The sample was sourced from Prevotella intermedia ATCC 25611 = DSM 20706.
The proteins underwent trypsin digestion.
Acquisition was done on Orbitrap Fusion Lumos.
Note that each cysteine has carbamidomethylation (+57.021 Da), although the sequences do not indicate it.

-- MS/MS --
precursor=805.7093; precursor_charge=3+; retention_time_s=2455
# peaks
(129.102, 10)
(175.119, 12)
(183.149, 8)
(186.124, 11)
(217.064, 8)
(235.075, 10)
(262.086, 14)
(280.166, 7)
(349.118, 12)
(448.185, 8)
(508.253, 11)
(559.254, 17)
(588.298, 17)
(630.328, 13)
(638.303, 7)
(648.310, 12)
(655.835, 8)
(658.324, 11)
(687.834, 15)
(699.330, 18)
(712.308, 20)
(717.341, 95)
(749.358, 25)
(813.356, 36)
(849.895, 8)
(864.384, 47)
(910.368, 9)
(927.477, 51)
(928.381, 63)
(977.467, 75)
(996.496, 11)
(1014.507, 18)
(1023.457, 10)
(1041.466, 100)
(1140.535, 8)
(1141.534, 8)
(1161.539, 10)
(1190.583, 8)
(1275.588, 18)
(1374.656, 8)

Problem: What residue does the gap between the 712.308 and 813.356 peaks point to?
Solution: A residue mass of 101.048, that of threonine (T), matches the observed gap of 101.048.

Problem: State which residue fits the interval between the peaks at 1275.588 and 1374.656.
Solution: Spacing 99.068 -> valine (V), residue mass 99.068.

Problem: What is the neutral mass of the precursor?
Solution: 2414.106 Da, where the mass equals 3 times (m/z − 1.00728).

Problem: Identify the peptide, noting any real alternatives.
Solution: KSDGSLEPLSM[+15.9949]NVIDTGM[+15.9949]GFER - 99%

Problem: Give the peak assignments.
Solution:
* 175.119 = y1
* 217.064 = internal SM[+15.9949]-H2O
* 235.075 = internal SM[+15.9949]
* 262.086 = internal M[+15.9949]N
* 349.118 = internal SM[+15.9949]N
* 448.185 = internal SM[+15.9949]NV
* 508.253 = y4
* 559.254 = internal PLSM[+15.9949]N
* 588.298 = b6
* 638.303 = b12++
* 648.310 = y6-CH4SO
* 658.324 = internal PLSM[+15.9949]NV
* 687.834 = b13++
* 699.330 = b7-H2O
* 712.308 = y6
* 717.341 = b7
* 749.358 = y7-CH4SO
* 813.356 = y7
* 849.895 = y15++
* 864.384 = y8-CH4SO
* 910.368 = y8-H2O
* 927.477 = b9
* 928.381 = y8
* 977.467 = y9-CH4SO
* 996.496 = b10-H2O
* 1014.507 = b10
* 1023.457 = y9-H2O
* 1041.466 = y9
* 1140.535 = y10
* 1141.534 = y10 M+1
* 1161.539 = b11
* 1190.583 = y11-CH4SO
* 1275.588 = b12
* 1374.656 = b13